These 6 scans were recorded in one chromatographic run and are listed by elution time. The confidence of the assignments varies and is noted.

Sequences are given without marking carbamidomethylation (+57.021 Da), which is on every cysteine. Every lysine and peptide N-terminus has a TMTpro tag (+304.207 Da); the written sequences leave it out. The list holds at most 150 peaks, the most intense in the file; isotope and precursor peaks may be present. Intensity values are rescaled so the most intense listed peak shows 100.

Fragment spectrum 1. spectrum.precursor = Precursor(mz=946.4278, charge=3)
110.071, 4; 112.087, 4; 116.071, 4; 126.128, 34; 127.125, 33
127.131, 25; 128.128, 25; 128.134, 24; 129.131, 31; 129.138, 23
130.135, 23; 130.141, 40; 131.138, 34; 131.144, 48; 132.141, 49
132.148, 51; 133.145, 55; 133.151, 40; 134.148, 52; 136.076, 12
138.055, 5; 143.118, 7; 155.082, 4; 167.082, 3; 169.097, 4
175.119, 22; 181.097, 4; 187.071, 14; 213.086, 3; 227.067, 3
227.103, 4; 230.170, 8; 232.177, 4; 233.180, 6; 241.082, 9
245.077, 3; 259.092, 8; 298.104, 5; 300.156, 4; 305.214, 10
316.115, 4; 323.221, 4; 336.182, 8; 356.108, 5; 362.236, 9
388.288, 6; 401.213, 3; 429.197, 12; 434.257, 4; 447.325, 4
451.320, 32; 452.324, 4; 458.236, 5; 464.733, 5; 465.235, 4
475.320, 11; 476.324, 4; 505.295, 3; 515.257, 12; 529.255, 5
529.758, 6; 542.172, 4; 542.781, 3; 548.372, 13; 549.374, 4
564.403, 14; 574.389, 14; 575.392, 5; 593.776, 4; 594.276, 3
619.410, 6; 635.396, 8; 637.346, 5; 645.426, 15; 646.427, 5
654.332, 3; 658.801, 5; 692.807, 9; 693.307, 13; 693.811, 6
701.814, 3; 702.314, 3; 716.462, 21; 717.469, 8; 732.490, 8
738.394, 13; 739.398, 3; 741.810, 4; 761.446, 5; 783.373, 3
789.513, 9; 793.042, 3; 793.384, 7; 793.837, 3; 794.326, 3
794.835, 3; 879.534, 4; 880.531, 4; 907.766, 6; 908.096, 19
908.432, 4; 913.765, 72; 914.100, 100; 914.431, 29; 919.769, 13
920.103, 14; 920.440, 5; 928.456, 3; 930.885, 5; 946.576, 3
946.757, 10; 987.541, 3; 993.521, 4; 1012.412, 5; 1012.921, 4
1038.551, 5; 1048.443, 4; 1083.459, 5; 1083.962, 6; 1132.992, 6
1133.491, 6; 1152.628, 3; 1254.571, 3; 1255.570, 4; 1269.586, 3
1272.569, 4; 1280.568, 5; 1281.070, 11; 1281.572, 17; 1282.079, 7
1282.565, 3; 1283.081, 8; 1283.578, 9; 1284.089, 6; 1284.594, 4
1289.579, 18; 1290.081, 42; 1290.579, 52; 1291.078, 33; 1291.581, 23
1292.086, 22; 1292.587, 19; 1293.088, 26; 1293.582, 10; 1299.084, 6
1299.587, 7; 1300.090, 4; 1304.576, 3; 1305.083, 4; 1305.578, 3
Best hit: GLVAAYSGESDS[Phospho]EEEQERGGPER at M+1
ID confidence: moderate, 65%
Competing matches: GLVAAYSGES[Phospho]DSEEEQERGGPER at M+1, very weak, 30%
Protein: RNA-binding protein 10 (RBM10, P98175)
Fragment annotation for the first candidate: 175.119 is y1, 401.213 is y3, 458.236 is y4, 515.257 is y5, 336.182 is y6 2+, 928.456 is y8, 464.733 is y8 2+, 529.255 is y9 2+, 593.776 is y10 2+, 362.236 is b1, 475.320 is b2, 574.389 is b3, 645.426 is b4, 716.462 is b5, 879.534 is b6, 1152.628 is b9, 654.332 is y6-NH3, 783.373 is y7-NH3, 692.807 is y12-H3PO4 2+, 793.837 is y14-H3PO4 2+, 447.325 is a2, 112.087 is immonium R-NH3, 136.076 is immonium Y, 305.214 is whole tag, 126.128 is reporter, 127.125 is reporter, 127.131 is reporter, 128.128 is reporter, 128.134 is reporter, 129.131 is reporter, 129.138 is reporter, 130.135 is reporter, 130.141 is reporter, 131.138 is reporter, 131.144 is reporter, 132.141 is reporter, 132.148 is reporter, 133.145 is reporter, 133.151 is reporter, 134.148 is reporter, 465.235 is y8 2+ M+1, 476.324 is b2 M+1, 529.758 is y9 2+ M+1, 575.392 is b3 M+1, 594.276 is y10 2+ M+1, 646.427 is b4 M+1, 693.307 is y12-H3PO4 2+ M+1, 693.811 is y12-H3PO4 2+ M+2, 717.469 is b5 M+1, 880.531 is b6 M+1

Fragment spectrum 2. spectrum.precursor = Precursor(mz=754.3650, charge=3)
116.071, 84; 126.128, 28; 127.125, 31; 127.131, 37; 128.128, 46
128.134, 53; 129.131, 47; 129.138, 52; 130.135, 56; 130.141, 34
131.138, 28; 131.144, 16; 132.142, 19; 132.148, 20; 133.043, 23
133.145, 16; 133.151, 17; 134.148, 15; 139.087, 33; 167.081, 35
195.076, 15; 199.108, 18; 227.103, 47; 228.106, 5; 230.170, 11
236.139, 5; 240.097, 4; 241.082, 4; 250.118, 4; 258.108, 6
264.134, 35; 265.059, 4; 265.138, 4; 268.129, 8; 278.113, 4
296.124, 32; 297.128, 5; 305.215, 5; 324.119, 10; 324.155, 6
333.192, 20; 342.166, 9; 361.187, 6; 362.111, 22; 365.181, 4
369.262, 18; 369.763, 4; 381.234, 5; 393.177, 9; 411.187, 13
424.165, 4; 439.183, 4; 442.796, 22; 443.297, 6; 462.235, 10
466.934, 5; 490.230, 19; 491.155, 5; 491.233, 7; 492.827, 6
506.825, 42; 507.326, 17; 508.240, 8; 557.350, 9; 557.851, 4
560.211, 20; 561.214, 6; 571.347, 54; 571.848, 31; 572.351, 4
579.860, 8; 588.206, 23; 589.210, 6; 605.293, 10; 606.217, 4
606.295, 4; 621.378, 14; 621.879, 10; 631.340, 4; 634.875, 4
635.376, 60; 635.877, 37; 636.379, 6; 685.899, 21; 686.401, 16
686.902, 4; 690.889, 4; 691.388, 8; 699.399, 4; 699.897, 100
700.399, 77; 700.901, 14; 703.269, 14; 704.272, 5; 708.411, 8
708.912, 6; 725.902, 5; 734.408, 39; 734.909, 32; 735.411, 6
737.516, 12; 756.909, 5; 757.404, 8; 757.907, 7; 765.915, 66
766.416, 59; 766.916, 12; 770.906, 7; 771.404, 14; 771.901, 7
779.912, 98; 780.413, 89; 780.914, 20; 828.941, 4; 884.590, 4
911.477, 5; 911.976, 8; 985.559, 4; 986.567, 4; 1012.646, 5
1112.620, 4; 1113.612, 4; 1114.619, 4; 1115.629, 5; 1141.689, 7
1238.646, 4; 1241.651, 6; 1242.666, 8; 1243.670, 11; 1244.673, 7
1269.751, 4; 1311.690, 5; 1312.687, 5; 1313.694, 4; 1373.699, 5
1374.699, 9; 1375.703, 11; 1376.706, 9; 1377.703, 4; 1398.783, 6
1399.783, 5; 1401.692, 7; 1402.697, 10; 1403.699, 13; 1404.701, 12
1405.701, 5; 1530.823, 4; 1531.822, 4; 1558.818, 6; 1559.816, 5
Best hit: KFQEQECPPS[Phospho]PEP
ID confidence: very strong, 99%
Competing matches: n/a
Chemical formula: C84[13C]14H152N19[15N]4O33PS; Explained intensity: 66%; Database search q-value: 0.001; Protein: Ras-related protein R-Ras2 (RRAS2, P62070); Termini: one end was not made by the enzyme; Order not shown by the fragments: P9-S10, P11-E12
Fragment annotation: 116.071 is y1, 342.166 is y3, 606.217 is y5, 703.269 is y6, 737.516 is b1, 369.262 is b1 2+, 884.590 is b2, 442.796 is b2 2+, 1012.646 is b3, 506.825 is b3 2+, 1141.689 is b4, 571.347 is b4 2+, 1269.751 is b5, 635.376 is b5 2+, 1398.783 is b6, 699.897 is b6 2+, 1558.818 is b7, 779.912 is b7 2+, 227.103 is y2-H2O, 324.155 is y3-H2O, 411.187 is y4-H3PO4, 491.155 is y4-H2O, 508.240 is y5-H3PO4, 588.206 is y5-H2O, 605.293 is y6-H3PO4, 690.889 is b6-H2O 2+, 691.388 is b6-NH3 2+, 770.906 is b7-H2O 2+, 771.404 is b7-NH3 2+, 911.477 is b10-H3PO4 2+, 1530.823 is a7, 240.097 is internal QE-H2O, 258.108 is internal QE, 265.059 is internal PS[Phospho], 362.111 is internal PPS[Phospho], 133.043 is immonium C(cam), 305.215 is whole tag, 126.128 is reporter, 127.125 is reporter, 127.131 is reporter, 128.128 is reporter, 128.134 is reporter, 129.131 is reporter, 129.138 is reporter, 130.135 is reporter, 130.141 is reporter, 131.138 is reporter, 131.144 is reporter, 132.142 is reporter, 132.148 is reporter, 133.145 is reporter, 133.151 is reporter, 134.148 is reporter, 228.106 is y2-H2O M+1, 369.763 is b1 2+ M+1, 443.297 is b2 2+ M+1, 507.326 is b3 2+ M+1, 571.848 is b4 2+ M+1, 572.351 is b4 2+ M+2, 589.210 is y5-H2O M+1, 606.295 is y6-H3PO4 M+1, 635.877 is b5 2+ M+1, 636.379 is b5 2+ M+2, 700.399 is b6 2+ M+1, 700.901 is b6 2+ M+2, 704.272 is y6 M+1, 771.901 is b7-NH3 2+ M+1, 780.413 is b7 2+ M+1, 780.914 is b7 2+ M+2, 911.976 is b10-H3PO4 2+ M+1, 1399.783 is b6 M+1, 1531.822 is a7 M+1, 1559.816 is b7 M+1

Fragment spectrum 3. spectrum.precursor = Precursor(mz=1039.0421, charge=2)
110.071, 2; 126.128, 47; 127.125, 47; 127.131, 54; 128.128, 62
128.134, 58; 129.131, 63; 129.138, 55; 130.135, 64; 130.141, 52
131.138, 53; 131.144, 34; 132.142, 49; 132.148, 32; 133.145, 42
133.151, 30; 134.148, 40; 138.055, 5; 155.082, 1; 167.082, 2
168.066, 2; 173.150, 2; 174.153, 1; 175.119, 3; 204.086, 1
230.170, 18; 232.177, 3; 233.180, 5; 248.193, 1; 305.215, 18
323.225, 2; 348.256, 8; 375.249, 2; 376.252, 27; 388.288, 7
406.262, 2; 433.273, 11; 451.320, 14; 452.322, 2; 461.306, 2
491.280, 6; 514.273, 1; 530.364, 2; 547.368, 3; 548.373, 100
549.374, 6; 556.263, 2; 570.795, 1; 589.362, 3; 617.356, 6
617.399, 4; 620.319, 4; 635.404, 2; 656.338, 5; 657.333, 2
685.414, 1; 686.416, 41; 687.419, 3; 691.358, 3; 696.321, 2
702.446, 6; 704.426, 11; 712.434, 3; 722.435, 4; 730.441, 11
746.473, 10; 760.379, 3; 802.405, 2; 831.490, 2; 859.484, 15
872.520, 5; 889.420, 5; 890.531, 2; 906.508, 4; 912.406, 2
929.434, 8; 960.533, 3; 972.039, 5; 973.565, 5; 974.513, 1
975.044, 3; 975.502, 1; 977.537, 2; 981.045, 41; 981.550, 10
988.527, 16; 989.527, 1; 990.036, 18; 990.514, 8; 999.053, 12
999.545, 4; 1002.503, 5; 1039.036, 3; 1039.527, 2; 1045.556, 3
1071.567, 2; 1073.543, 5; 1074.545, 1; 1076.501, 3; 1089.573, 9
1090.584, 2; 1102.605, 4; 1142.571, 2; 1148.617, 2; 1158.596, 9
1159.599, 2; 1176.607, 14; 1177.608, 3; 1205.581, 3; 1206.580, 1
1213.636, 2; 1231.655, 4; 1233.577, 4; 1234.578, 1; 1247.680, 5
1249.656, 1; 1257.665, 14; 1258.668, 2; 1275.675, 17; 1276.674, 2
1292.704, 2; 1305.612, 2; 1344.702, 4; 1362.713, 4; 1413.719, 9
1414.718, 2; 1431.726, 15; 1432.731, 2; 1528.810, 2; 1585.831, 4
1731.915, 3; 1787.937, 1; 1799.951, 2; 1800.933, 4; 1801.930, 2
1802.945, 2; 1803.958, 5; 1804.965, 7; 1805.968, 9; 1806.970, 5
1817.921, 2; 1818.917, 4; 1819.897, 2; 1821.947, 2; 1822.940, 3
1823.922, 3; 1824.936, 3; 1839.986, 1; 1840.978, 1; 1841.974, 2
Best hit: AGPSLEETSVSS[Phospho]PK
ID confidence: strong, 90%
Competing matches: AGPSLEETSVS[Phospho]SPK, very weak, 5%
Chemical formula: C74[13C]14H148N17[15N]4O33P; Explained intensity: 74%; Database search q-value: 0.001; Protein: HEAT repeat-containing protein 6 (HEATR6, Q6AI08); Termini: one end was not made by the enzyme; Order not shown by the fragments: P3-S4
Fragment annotation for the first candidate: 451.320 is y1, 548.373 is y2, 802.405 is y4, 376.252 is b1, 433.273 is b2, 617.356 is b4, 730.441 is b5, 859.484 is b6, 988.527 is b7, 1089.573 is b8, 1176.607 is b9, 1275.675 is b10, 1362.713 is b11, 530.364 is y2-H2O, 617.399 is y3-H3PO4, 704.426 is y4-H3PO4, 890.531 is y6-H3PO4, 1249.656 is y9-H3PO4, 712.434 is b5-H2O, 1071.567 is b8-H2O, 1158.596 is b9-H2O, 1257.665 is b10-H2O, 1344.702 is b11-H2O, 1431.726 is b12-H3PO4, 348.256 is a1, 589.362 is a4, 702.446 is a5, 831.490 is a6, 960.533 is a7, 1148.617 is a9, 1247.680 is a10, 1039.036 is p 2+, 155.082 is internal GP, 556.263 is internal PSLEE, 305.215 is whole tag, 126.128 is reporter, 127.125 is reporter, 127.131 is reporter, 128.128 is reporter, 128.134 is reporter, 129.131 is reporter, 129.138 is reporter, 130.135 is reporter, 130.141 is reporter, 131.138 is reporter, 131.144 is reporter, 132.142 is reporter, 132.148 is reporter, 133.145 is reporter, 133.151 is reporter, 134.148 is reporter, 452.322 is y1 M+1, 549.374 is y2 M+1, 989.527 is b7 M+1, 1090.584 is b8 M+1, 1159.599 is b9-H2O M+1, 1177.608 is b9 M+1, 1258.668 is b10-H2O M+1, 1276.674 is b10 M+1, 1432.731 is b12-H3PO4 M+1

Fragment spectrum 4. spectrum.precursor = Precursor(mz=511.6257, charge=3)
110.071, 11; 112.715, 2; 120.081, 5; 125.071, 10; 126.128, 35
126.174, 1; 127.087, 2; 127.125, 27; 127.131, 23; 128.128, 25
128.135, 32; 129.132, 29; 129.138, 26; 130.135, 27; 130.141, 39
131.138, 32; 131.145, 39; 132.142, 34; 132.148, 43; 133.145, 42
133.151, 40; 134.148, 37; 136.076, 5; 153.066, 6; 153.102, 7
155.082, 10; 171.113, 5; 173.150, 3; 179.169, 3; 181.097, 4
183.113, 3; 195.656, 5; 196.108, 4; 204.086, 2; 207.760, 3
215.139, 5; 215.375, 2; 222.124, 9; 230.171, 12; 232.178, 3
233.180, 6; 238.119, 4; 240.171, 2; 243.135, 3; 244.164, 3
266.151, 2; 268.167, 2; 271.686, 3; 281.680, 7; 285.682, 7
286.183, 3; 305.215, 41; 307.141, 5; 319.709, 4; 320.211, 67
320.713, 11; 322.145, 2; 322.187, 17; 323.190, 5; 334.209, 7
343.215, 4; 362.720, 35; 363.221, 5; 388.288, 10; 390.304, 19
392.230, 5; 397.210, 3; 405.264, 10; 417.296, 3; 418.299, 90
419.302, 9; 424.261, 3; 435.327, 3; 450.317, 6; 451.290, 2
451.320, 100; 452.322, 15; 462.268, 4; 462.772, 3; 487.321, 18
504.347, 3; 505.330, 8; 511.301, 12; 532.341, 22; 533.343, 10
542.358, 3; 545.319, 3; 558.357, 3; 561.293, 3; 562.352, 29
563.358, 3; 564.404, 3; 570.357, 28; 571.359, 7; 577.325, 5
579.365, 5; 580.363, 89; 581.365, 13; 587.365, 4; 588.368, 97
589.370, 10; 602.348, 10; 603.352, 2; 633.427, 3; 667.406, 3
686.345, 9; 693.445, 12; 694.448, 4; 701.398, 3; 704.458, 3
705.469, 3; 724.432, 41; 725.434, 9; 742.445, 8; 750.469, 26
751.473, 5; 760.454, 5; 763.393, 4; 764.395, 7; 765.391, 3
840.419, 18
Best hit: LST[Phospho]PGLEK
ID confidence: strong, 90%
Competing matches: LS[Phospho]TPGLEK, very weak, 10%
Chemical formula: C53[13C]14H116N11[15N]4O22P; Explained intensity: 69%; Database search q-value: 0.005; Protein: Microtubule-associated protein 1B (MAP1B, P46821); Termini: one end was not made by the enzyme; Order not shown by the fragments: none
Fragment annotation for the first candidate: 451.320 is y1, 580.363 is y2, 693.445 is y3, 750.469 is y4, 424.261 is y5 2+, 418.299 is b1, 505.330 is b2, 686.345 is b3, 840.419 is b5, 562.352 is y2-H2O, 281.680 is y2-H2O 2+, 487.321 is b2-H2O, 588.368 is b3-H3PO4, 742.445 is b5-H3PO4, 390.304 is a1, 127.087 is internal PG-CO, 155.082 is internal PG, 171.113 is internal GL, 215.139 is internal LE-CO, 243.135 is internal LE, 268.167 is internal PGL, 397.210 is internal PGLE, 305.215 is whole tag, 126.128 is reporter, 127.125 is reporter, 127.131 is reporter, 128.128 is reporter, 128.135 is reporter, 129.132 is reporter, 129.138 is reporter, 130.135 is reporter, 130.141 is reporter, 131.138 is reporter, 131.145 is reporter, 132.142 is reporter, 132.148 is reporter, 133.145 is reporter, 133.151 is reporter, 134.148 is reporter, 419.302 is b1 M+1, 452.322 is y1 M+1, 563.358 is y2-H2O M+1, 581.365 is y2 M+1, 589.370 is b3-H3PO4 M+1, 694.448 is y3 M+1, 751.473 is y4 M+1

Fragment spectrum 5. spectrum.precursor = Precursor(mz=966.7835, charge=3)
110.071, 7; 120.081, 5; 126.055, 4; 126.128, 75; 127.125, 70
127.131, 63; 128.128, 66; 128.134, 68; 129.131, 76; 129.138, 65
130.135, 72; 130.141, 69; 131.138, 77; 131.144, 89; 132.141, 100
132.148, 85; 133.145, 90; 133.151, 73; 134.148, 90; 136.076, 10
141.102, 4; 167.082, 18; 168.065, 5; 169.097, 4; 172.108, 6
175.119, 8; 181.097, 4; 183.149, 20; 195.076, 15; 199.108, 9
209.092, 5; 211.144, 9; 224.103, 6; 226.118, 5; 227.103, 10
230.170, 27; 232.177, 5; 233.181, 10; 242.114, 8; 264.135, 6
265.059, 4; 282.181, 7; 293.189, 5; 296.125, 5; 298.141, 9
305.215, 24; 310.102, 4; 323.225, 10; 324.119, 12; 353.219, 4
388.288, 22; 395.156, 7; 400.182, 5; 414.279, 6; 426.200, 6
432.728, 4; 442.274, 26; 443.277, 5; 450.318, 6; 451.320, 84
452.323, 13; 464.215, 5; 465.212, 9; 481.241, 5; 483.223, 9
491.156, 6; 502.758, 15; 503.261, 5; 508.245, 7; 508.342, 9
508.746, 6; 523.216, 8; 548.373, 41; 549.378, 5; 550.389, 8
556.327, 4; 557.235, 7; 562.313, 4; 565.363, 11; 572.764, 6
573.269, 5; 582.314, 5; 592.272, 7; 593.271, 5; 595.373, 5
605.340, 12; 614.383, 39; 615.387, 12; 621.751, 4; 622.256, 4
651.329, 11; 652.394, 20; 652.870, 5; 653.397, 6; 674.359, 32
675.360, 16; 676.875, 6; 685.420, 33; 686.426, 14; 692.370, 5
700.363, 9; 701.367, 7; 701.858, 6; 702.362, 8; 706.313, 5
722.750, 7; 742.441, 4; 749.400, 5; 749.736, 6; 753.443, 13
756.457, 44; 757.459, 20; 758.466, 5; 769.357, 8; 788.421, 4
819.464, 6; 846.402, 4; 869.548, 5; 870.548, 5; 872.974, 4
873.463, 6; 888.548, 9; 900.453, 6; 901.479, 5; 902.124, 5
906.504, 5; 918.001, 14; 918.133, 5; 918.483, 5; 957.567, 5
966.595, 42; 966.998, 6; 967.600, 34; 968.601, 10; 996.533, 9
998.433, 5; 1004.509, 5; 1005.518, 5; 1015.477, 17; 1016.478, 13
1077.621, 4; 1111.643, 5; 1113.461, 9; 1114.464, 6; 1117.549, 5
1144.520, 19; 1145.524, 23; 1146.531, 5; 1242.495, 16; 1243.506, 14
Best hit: HYS[Phospho]PEDEPS[Phospho]PEAQPIAAYK at M+1
ID confidence: very strong, 99%
Competing matches: n/a
Chemical formula: C111[13C]14H189N25[15N]4O45P2; Explained intensity: 71%; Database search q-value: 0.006; Protein: Uncharacterized protein FLJ45252 (Q6ZSR9); Order not shown by the fragments: S3-E5, P8-P14
Fragment annotation: 451.320 is y1, 614.383 is y2, 685.420 is y3, 756.457 is y4, 869.548 is y5, 442.274 is b1, 605.340 is b2, 998.433 is b5, 1113.461 is b6, 557.235 is b6 2+, 1242.495 is b7, 621.751 is b7 2+, 1077.621 is y7-NH3, 901.479 is y14-H3PO4 2+, 674.359 is b3-H3PO4, 900.453 is b5-H3PO4, 1015.477 is b6-H3PO4, 508.245 is b6-H3PO4 2+, 1144.520 is b7-H3PO4, 572.764 is b7-H3PO4 2+, 414.279 is a1, 282.181 is internal PIA, 298.141 is internal PEA, 353.219 is internal PIAA, 426.200 is internal PEAQ, 491.156 is internal EPS[Phospho]P, 110.071 is immonium H, 136.076 is immonium Y, 305.215 is whole tag, 126.128 is reporter, 127.125 is reporter, 127.131 is reporter, 128.128 is reporter, 128.134 is reporter, 129.131 is reporter, 129.138 is reporter, 130.135 is reporter, 130.141 is reporter, 131.138 is reporter, 131.144 is reporter, 132.141 is reporter, 132.148 is reporter, 133.145 is reporter, 133.151 is reporter, 134.148 is reporter, 443.277 is b1 M+1, 452.323 is y1 M+1, 508.746 is b6-H3PO4 2+ M+1, 573.269 is b7-H3PO4 2+ M+1, 615.387 is y2 M+1, 622.256 is b7 2+ M+1, 675.360 is b3-H3PO4 M+1, 686.426 is y3 M+1, 757.459 is y4 M+1, 758.466 is y4 M+2, 870.548 is y5 M+1, 1016.478 is b6-H3PO4 M+1, 1114.464 is b6 M+1, 1145.524 is b7-H3PO4 M+1, 1146.531 is b7-H3PO4 M+2, 1243.506 is b7 M+1

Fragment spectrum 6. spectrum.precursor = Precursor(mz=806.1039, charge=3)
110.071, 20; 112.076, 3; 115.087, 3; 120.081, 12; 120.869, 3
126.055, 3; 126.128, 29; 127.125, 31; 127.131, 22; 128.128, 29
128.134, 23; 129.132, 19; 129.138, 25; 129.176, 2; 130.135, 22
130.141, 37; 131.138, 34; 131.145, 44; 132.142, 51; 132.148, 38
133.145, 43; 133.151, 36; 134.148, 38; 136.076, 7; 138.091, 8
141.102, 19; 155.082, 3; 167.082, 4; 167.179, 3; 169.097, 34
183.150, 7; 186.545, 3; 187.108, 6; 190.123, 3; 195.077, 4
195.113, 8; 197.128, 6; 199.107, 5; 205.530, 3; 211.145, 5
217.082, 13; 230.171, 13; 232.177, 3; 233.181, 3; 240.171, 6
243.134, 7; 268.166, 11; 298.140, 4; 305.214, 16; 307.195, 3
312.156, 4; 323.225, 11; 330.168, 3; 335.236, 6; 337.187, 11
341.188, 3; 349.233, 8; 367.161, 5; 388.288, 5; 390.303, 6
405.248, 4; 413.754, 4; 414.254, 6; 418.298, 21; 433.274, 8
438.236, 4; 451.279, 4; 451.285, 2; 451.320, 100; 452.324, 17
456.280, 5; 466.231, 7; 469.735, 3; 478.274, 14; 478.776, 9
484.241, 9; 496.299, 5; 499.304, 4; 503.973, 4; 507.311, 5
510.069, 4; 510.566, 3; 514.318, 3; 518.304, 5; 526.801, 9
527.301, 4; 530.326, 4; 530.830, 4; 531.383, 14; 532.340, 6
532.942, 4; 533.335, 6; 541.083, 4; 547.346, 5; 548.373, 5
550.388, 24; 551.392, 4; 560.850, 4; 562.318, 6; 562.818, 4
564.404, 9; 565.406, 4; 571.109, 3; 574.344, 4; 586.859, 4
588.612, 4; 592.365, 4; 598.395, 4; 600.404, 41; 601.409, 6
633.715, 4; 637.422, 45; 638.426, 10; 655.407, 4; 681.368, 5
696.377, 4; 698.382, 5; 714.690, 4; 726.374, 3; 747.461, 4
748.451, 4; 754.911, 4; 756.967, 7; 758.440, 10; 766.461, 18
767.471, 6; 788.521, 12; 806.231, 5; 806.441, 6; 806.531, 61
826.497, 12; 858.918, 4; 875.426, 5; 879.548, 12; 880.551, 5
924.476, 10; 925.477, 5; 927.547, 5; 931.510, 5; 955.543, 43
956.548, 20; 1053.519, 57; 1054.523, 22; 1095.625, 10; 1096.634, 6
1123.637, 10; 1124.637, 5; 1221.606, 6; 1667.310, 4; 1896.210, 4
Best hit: LLS[Phospho]PEEPAVSELESVK at M+1
ID confidence: very strong, 99%
Competing matches: n/a
Chemical formula: C92[13C]14H178N19[15N]4O37P; Explained intensity: 68%; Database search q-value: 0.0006; Protein: Sine oculis-binding protein homolog (SOBP, A7XYQ1); Order not shown by the fragments: P4-E5, P7-A8, S10-E11
Fragment annotation: 451.320 is y1, 550.388 is y2, 637.422 is y3, 766.461 is y4, 879.548 is y5, 1095.625 is y7, 418.298 is b1, 531.383 is b2, 698.382 is b3, 924.476 is b5, 1053.519 is b6, 1221.606 is b8, 748.451 is y4-H2O, 600.404 is b3-H3PO4, 826.497 is b5-H3PO4, 955.543 is b6-H3PO4, 1123.637 is b8-H3PO4, 390.303 is a1, 141.102 is internal PA-CO, 169.097 is internal PA, 187.108 is internal VS, 217.082 is internal SE, 243.134 is internal EL, 268.166 is internal PAV, 298.140 is internal EPA, 312.156 is internal SEL-H2O, 330.168 is internal SEL, 484.241 is internal PAVSE, 305.214 is whole tag, 126.128 is reporter, 127.125 is reporter, 127.131 is reporter, 128.128 is reporter, 128.134 is reporter, 129.132 is reporter, 129.138 is reporter, 130.135 is reporter, 130.141 is reporter, 131.138 is reporter, 131.145 is reporter, 132.142 is reporter, 132.148 is reporter, 133.145 is reporter, 133.151 is reporter, 134.148 is reporter, 452.324 is y1 M+1, 551.392 is y2 M+1, 601.409 is b3-H3PO4 M+1, 638.426 is y3 M+1, 767.471 is y4 M+1, 880.551 is y5 M+1, 925.477 is b5 M+1, 956.548 is b6-H3PO4 M+1, 1054.523 is b6 M+1, 1096.634 is y7 M+1, 1124.637 is b8-H3PO4 M+1

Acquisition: The sample is from Homo sapiens. Sample details: strain: HEC-50B; material: cells; time: 12 days culture; extract: phosphopeptides (Fe-NTA enrichment); mixed conditions: wild type and MAPK14 knockout, 2D monolayer and 3D spheroid; fraction: 1. Proteolytic enzyme: trypsin. Data were collected with HCD fragmentation on Orbitrap Exploris 480.